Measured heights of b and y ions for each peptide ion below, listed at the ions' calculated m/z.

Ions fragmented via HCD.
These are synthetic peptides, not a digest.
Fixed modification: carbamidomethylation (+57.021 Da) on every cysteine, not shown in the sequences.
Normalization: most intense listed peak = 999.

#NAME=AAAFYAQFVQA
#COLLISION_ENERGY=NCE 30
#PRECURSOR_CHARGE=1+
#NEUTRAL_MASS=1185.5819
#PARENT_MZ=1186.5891
Ion m/z	relative abundance	annotation
969.483	110	b9
870.414	460	b8
723.346	509	b7
595.287	559	b6
524.250	999	b5
361.187	719	b4
317.182	110	y3
218.114	240	y2
214.119	679	b3
143.081	100	b2

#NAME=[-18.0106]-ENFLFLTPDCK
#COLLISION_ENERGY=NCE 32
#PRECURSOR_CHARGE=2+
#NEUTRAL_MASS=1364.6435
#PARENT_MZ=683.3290
Ion m/z	relative abundance	annotation
993.507	50	y8
880.423	460	y7
847.435	30	b7
746.387	10	b6
733.355	380	y6
633.303	140	b5
620.271	619	y5
519.223	999	y4
486.235	719	b4
422.170	120	y3
373.151	979	b3
307.143	490	y2
226.082	40	b2
147.113	30	y1

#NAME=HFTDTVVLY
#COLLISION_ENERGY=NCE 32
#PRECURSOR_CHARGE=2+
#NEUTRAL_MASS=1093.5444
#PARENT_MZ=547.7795
Ion m/z	relative abundance	annotation
913.478	80	b8
800.394	809	b7
701.325	999	b6
602.257	320	b5
501.209	100	b4
400.701	10	b7++
386.182	40	b3
351.166	30	b6++
301.632	10	b5++
295.165	400	y2
285.135	250	b2
182.081	529	y1

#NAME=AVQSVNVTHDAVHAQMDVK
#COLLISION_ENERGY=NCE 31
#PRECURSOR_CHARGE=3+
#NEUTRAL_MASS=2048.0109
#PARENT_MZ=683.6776
Ion m/z	relative abundance	annotation
1564.754	20	y14
1450.711	20	y13
1351.642	160	y12
1250.595	150	y11
1221.622	60	b12
1122.554	30	b11
1113.536	190	y10
1051.517	60	b10
998.509	160	y9
989.494	20	y18++
939.960	300	y17++
927.472	90	y8
902.426	160	b17++
875.931	799	y16++
844.912	40	b16++
832.415	260	y15++
828.403	350	y7
782.880	539	y14++
779.392	30	b15++
725.859	140	y13++
698.383	30	b7
691.344	270	y6
679.844	40	b13++
676.325	350	y12++
625.801	190	y11++
620.307	170	y5
599.315	20	b6
557.271	40	y10++
526.262	20	b10++
499.758	40	y9++
492.249	120	y4
485.272	20	b5
414.705	140	y7++
386.203	140	b4
361.208	90	y3
299.171	260	b3
246.181	999	y2
171.113	579	b2
147.113	360	y1

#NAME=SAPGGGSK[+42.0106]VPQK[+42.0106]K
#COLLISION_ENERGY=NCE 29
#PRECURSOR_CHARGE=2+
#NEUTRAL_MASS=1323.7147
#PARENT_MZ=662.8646
Ion m/z	relative abundance	annotation
1166.653	30	y11
1069.600	50	y10
1012.579	30	y9
955.557	20	y8
898.536	20	y7
811.504	10	y6
783.400	40	b9
641.398	50	y5
619.349	20	y12++
583.830	999	y11++
542.330	390	y4
317.218	80	y2
159.076	20	b2

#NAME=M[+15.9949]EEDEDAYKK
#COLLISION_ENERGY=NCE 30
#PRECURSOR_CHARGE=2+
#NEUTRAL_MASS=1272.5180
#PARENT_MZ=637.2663
Ion m/z	relative abundance	annotation
1126.490	290	y9
997.447	999	y8
868.405	739	y7
753.378	340	y6
624.335	210	y5
521.155	180	b4
509.308	370	y4
499.227	110	y8++
438.271	210	y3
406.128	410	b3
277.085	609	b2
275.208	330	y2
147.113	410	y1

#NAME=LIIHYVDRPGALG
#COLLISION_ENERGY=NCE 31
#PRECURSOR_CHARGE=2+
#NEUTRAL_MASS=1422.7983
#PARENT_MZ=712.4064
Ion m/z	relative abundance	annotation
1197.637	140	y11
1084.553	390	y10
1010.578	40	b8
947.495	839	y9
854.477	20	b7
784.431	380	y8
739.450	30	b6
685.363	140	y7
674.890	40	b12++
655.864	60	y12++
640.382	90	b5
618.348	60	b11++
599.322	390	y11++
570.336	110	y6
542.780	999	y10++
477.318	180	b4
414.235	80	y5
340.259	30	b3
227.175	330	b2
189.123	20	y2

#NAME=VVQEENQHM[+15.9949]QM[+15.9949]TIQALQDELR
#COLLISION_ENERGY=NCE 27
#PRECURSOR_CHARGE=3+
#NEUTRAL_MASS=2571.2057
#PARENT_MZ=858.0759
Ion m/z	relative abundance	annotation
1600.709	30	b13
1487.625	20	b12
1386.578	40	b11
1333.678	30	y11
1239.542	50	b10
1187.542	290	y19++
1186.643	180	y10
1123.512	360	y18++
1111.484	30	b9
1085.595	170	y9
1058.991	170	y17++
994.470	130	y16++
972.511	999	y8
964.448	20	b8
937.448	30	y15++
900.406	130	b15++
873.419	110	y14++
864.888	80	b14++
844.452	589	y7
827.389	30	b7
804.890	30	y13++
800.858	50	b13++
773.415	410	y6
744.316	180	b12++
699.331	20	b6
693.792	160	b11++
660.331	300	y5
620.275	60	b10++
585.288	50	b5
556.245	20	b9++
543.301	20	y9++
532.273	170	y4
486.759	50	y8++
456.245	90	b4
417.246	120	y3
330.669	20	y5++
327.203	230	b3
288.203	90	y2
199.144	340	b2
175.119	80	y1

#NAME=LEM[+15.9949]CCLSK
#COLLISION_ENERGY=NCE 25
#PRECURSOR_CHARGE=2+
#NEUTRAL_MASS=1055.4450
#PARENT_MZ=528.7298
Ion m/z	relative abundance	annotation
943.368	340	y7
910.347	30	b7
823.315	40	b6
814.326	999	y6
710.231	30	b5
667.290	310	y5
550.200	20	b4
507.260	100	y4
472.188	220	y7++
407.666	270	y6++
390.169	80	b3
347.229	60	y3
243.134	539	b2
234.145	230	y2
147.113	90	y1

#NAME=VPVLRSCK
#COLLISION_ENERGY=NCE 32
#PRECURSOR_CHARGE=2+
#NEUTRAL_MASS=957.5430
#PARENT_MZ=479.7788
Ion m/z	relative abundance	annotation
859.482	150	y7
762.429	190	y6
663.361	150	y5
550.277	30	y4
430.245	999	y7++
381.718	30	y6++
197.128	90	b2
147.113	40	y1

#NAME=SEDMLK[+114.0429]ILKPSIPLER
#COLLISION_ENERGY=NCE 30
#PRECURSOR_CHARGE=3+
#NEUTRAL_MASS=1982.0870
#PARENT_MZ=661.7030
Ion m/z	relative abundance	annotation
1165.730	50	y10
1052.646	40	y9
1044.539	170	b8
948.535	50	y15++
939.562	100	y8
931.455	90	b7
884.013	689	y14++
826.500	170	y13++
818.371	80	b6
811.467	999	y7
760.980	300	y12++
714.414	90	y6
704.438	350	y11++
583.369	40	y10++
576.233	50	b5
514.298	280	y4
470.285	150	y8++
463.149	70	b4
406.237	190	y7++
332.109	260	b3
257.653	40	y4++
217.082	250	b2
175.119	90	y1

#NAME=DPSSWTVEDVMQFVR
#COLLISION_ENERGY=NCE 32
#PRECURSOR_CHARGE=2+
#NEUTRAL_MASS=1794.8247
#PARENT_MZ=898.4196
Ion m/z	relative abundance	annotation
1583.752	80	y13
1496.720	170	y12
1409.688	410	y11
1223.609	999	y10
1122.561	599	y9
1023.493	689	y8
1017.416	20	b9
894.450	310	y7
840.906	30	y14++
779.423	340	y6
773.346	60	b7
680.355	190	y5
674.278	160	b6
573.230	110	b5
549.314	120	y4
421.256	110	y3
387.151	150	b4
300.119	250	b3
274.187	80	y2
213.087	240	b2
175.119	210	y1